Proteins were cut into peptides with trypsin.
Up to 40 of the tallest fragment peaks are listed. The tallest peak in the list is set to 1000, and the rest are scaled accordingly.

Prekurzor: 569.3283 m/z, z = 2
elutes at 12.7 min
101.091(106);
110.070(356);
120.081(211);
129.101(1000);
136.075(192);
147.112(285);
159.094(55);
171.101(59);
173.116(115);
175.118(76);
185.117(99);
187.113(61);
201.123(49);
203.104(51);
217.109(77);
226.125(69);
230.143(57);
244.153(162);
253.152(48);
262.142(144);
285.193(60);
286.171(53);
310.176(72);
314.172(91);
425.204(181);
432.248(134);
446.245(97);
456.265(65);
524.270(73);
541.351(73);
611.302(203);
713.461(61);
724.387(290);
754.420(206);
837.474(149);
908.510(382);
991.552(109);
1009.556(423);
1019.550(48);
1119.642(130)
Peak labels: 129.10: y1-H2O, 136.08: Imm-Y, 147.11: y1, 201.12: internal-LS, 262.14: y2, 425.20: y3, 446.25: y8-NH3²⁺, 524.27: y4, 611.30: y5, 713.46: b7, 724.39: y6, 837.47: y7, 908.51: y8, 991.55: b9, 1009.56: y9
Interpretation: KTAILSVYDK (confidence 99%)
Modified residues: none
Chemical formula: C52H88N12O16
Monoisotopic mass: 1136.6441 Da
Error: -1.8 ppm
Explained intensity: 59%
Backbone bonds with an ion: 9 of 9
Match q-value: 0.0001
Precursor neutral mass: 1136.642 Da
Order not shown by the fragments: none